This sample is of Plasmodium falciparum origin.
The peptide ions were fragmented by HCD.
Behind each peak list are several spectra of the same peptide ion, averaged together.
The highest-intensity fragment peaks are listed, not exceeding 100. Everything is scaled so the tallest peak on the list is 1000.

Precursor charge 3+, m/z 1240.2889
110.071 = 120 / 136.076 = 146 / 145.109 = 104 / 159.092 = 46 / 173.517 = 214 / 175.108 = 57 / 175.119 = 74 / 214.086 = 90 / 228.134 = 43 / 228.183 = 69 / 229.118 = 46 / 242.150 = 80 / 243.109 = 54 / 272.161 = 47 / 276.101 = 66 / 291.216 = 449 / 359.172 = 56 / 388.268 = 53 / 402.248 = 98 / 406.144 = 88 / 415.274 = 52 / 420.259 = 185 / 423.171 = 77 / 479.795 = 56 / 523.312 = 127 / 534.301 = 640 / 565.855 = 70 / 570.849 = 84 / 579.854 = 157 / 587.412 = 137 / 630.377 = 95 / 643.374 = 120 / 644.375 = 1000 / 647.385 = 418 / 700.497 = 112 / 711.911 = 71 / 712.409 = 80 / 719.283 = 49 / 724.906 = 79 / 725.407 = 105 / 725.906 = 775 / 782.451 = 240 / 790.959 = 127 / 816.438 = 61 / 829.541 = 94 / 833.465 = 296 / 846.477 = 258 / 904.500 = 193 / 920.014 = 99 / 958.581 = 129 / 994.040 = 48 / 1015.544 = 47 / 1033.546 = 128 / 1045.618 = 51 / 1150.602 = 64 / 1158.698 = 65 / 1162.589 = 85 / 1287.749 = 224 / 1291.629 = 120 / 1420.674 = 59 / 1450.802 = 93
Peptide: [iTRAQ4plex]-GLK[iTRAQ4plex]LEESLEYLQFM[Oxidation]QNAEEEEAWINEK[iTRAQ4plex]
Confidence: 99%
Other contenders: none
Modifications: an iTRAQ 4-plex tag on the N-terminus, an iTRAQ 4-plex tag on K3, oxidation on M14 and an iTRAQ 4-plex tag on K27; Monoisotopic mass: 3717.8449 Da; Cleavages seen: 21 of 26
Ions assigned: y1 (291.216) | y2 (420.259) | y3 (534.301) | y4 (647.385) | y5 (833.465) | y6 (904.500) | y7 (1033.546) | y8 (1162.589) | y9 (1291.629) | y10 (1420.674) | b3 (587.412) | b4 (700.497) | b5 (829.541) | b5^2+ (415.274) | b6 (958.581) | b6^2+ (479.795) | b7 (1045.618) | b7^2+ (523.312) | b8 (1158.698) | b8^2+ (579.854) | b9 (1287.749) | b9^2+ (644.375) | b10 (1450.802) | b10^2+ (725.906) | b11^2+ (782.451) | b12^2+ (846.477) | b13^2+ (920.014) | y2-H2O (402.248) | y5-NH3 (816.438) | y7-H2O (1015.544) | b8-H2O^2+ (570.849) | int(IN) (228.134) | int(LQ) (242.150) | int(QN) (243.109) | int(M[Oxidation]Q) (276.101) | int(QFM[Oxidation]) (423.171) | immonium Y (136.076) | immonium W (159.092) | tag ion (145.109)